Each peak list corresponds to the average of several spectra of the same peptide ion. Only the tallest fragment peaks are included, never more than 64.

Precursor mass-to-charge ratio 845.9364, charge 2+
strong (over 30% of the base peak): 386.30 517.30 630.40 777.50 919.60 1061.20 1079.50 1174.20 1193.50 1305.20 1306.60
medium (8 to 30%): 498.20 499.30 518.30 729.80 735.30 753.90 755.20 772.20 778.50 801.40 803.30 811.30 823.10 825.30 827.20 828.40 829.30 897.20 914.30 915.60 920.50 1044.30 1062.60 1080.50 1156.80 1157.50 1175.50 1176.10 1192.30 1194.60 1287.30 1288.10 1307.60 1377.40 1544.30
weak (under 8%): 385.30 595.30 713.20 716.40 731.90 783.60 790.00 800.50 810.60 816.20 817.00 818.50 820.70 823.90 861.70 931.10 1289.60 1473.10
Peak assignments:
386.30	y4
517.30	y5 +M
630.40	y6 +I
777.50	y7 +F
919.60	y9 +AA
1079.50	y10 +C(+57.02)
1193.50	y11 +N
1306.60	y12 +L
753.90	y14^2 +EA
385.30	b4
498.20	b5 +L
772.20	b7 +NC(+57.02)
914.30	b9 +AA
1061.20	b10 +F
499.30	y5-H2O
1289.60	y12-NH3
595.30	b6-NH3
755.20	b7-NH3
825.30	b8-H2O
1044.30	b10-NH3
1157.50	b11-NH3
518.30	y5 isotope
778.50	y7 isotope
920.50	y9 isotope
1080.50	y10 isotope
1194.60	y11 isotope
1307.60	y12 isotope
Plausible peptides:
1. LAEALNC(+57.02)AAFIMPAAK (confidence 0.99)
Chemical formula: C75H123N19O21S2 | Monoisotopic mass: 1689.8582 Da | Share of listed intensity explained: 54% | Cleavages seen: 9 of 15 | Protein match: Probable pyruvate decarboxylase Pdc101 (pdc101, Q92345) | Protein's organism: Schizosaccharomyces pombe | Residues the ladder does not order: L1-A2, E3-A4, P13-K16

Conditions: Origin (species): Schizosaccharomyces pombe. Ions fragmented via CID. Fragment masses are of low resolution, good to about 0.5 m/z.